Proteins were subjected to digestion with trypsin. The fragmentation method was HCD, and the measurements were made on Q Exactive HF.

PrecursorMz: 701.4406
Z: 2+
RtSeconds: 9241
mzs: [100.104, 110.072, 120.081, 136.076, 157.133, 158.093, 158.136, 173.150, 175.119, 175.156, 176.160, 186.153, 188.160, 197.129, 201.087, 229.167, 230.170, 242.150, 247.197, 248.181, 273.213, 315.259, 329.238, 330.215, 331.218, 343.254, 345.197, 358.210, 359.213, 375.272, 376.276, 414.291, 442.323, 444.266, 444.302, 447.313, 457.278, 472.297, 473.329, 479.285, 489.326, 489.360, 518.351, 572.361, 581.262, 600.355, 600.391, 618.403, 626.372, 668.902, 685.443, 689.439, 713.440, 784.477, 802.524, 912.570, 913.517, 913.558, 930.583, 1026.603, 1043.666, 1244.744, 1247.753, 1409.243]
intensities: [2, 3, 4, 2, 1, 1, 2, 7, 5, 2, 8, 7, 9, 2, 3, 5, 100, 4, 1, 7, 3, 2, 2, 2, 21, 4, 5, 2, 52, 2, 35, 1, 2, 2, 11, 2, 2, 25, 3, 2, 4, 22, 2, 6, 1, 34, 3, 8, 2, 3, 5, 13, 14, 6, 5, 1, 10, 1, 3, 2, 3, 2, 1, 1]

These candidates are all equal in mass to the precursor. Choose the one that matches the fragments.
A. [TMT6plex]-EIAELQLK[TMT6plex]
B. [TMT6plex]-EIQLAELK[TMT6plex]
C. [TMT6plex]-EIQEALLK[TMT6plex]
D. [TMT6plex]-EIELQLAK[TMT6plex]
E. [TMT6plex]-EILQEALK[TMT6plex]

It is B, [TMT6plex]-EIQLAELK[TMT6plex].

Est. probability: 0.99
Annotation:
- int AE, 201.087
- whole tag, 230.170
- int IQ, 242.150
- a(1)+, 331.218
- b(1)+, 359.213
- y(1)+, 376.276
- a(2)+, 444.302
- y(6)-NH3++, 457.278
- b(2)+, 472.297
- y(2)+, 489.360
- a(3)+, 572.361
- b(3)+, 600.355
- y(3)-H2O+, 600.391
- y(3)+, 618.403
- a(4)+, 685.443
- y(4)+, 689.439
- b(4)+, 713.440
- b(5)+, 784.477
- y(5)+, 802.524
- y(6)-H2O+, 912.570
- b(6)+, 913.517
- y(6)-NH3+, 913.558
- y(6)+, 930.583
- b(7)+, 1026.603
- y(7)+, 1043.666